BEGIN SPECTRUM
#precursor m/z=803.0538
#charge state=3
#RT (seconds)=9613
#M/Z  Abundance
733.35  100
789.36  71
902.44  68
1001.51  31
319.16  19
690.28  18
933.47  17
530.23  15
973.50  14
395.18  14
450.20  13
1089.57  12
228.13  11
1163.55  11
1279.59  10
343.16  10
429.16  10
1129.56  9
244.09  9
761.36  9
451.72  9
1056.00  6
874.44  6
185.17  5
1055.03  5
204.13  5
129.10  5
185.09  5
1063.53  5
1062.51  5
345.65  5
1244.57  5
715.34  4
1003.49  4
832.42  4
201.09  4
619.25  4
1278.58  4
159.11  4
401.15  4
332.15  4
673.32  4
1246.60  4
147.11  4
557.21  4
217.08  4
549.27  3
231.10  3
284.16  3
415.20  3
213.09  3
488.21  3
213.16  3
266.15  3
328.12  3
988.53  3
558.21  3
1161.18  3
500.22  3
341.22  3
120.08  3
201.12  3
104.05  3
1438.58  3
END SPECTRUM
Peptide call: RDSEMAVIVQDTETVPSVMDGK (almost certain, 99%)
Modified residues: none
Molecular formula: C99H167N27O38S2
Calculated monoisotopic mass: 2406.1407 Da
Precursor mass error: -0.5 ppm
Cleavages seen: 17 of 21
Protein match: Phospholipase D1 (PLD1, Q13393)
Protein positions: 923-944
Taxon: Homo sapiens
Neutral mass: 2406.140 Da
Order not fixed by the main ion series: R1-E4, P16-S17
Peaks accounted for: 104.05: imm. M; 129.10: y1-H2O; 147.11: y1; 185.09: internal PS; 185.17: internal VI-CO; 201.12: internal TV; 204.13: y2; 213.09: internal TE-H2O; 213.16: internal VI; 217.08: internal SE; 228.13: internal VQ; 231.10: internal TE; 244.09: internal QD; 266.15: internal VPS-H2O; 284.16: internal VPS; 319.16: y3; 341.22: internal IVQ; 343.16: internal VQD; 345.65: b6²⁺; 395.18: b7²⁺; 415.20: internal PSVM; 450.20: y4; 451.72: b8²⁺; 488.21: b4; 530.23: internal PSVMD; 549.27: y5; 619.25: b5; 673.32: b12²⁺; 690.28: b6; 715.34: y7-H2O; 733.35: y7; 761.36: a7; 789.36: b7; 832.42: y8; 874.44: a8; 902.44: b8; 933.47: y9; 1001.51: b9; 1062.51: y10; 1129.56: b10; 1163.55: y11; 1278.58: y12

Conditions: The analysed material came from Homo sapiens. Experimental condition: method: Q Exactive, LC-MS/MS. Digestion protease: trypsin. Fragmentation technique: HCD.